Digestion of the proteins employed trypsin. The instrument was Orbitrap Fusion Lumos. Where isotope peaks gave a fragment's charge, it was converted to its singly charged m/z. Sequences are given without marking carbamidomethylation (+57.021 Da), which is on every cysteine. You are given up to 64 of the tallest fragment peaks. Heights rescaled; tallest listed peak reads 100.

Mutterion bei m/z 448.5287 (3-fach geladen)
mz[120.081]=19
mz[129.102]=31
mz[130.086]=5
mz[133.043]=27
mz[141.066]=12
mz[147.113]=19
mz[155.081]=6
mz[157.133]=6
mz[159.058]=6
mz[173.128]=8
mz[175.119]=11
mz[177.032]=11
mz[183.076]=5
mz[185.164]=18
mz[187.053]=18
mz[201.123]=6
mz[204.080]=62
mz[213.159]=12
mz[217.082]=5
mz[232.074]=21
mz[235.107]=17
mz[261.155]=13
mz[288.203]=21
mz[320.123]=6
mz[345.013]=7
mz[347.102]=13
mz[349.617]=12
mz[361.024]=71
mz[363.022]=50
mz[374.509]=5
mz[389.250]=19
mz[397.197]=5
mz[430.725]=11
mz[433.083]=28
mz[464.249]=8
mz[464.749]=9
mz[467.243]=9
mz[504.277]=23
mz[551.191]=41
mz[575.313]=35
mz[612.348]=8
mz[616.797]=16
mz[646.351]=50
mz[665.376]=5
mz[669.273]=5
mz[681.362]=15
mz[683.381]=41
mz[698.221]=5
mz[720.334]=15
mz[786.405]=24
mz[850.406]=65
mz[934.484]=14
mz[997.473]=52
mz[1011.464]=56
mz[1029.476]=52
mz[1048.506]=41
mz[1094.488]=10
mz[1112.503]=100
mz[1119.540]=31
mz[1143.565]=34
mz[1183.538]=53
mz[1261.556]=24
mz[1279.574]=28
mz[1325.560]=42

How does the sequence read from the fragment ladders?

The precursor at m/z 448.5287, charge 3+, has a neutral mass of 1342.564 Da.

Reading from the C-terminal end, the y series starts at water plus a proton (19.018):
y1 147.113: +128.095 = K
y2 261.155: +114.042 = N
y3 389.250: +128.095 = K
y4 504.277: +115.027 = D
y5 575.313: +71.036 = A
y6 646.351: +71.038 = A
y8 850.406: +204.055 = a gap (could be G + M(+15.99), in either order)
y9 997.473: +147.067 = F
y10 1112.503: +115.030 = D
y11 1183.538: +71.035 = A
Gap from the last y ion to MH+: 160.03 = C(+57.02)

For the b series, read from the N-terminus and start from a proton (1.007):
b2 232.074: +231.067 = a gap (could be A + C(+57.02), in either order)
b3 347.102: +115.028 = D
b5 551.191: +204.089 = a gap (could be F + G, in either order)
b6 698.221: +147.030 = M(+15.99)

Between the cleavages of b 551.191 and y 850.406, by the precursor mass: 57.02 = G

It matches CADFGM[Oxidation]AADKNK, which is 1342.565 Da by calculation.

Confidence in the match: confident
Explained peaks: F immonium 120.081; y1-H2O 129.102; y1-NH3 130.086; a1 133.043; y1 147.113; a2 204.080; b2 232.074; y2 261.155; int DFG 320.123; b3 347.102; y3 389.250; y7²⁺ 397.197; y4 504.277; b5 551.191; y5 575.313; y6 646.351; b6 698.221; y8-CH4SO 786.405; y8 850.406; y9 997.473; y10-CH4SO 1048.506; y10-H2O 1094.488; y10 1112.503; y11-CH4SO 1119.540; y11 1183.538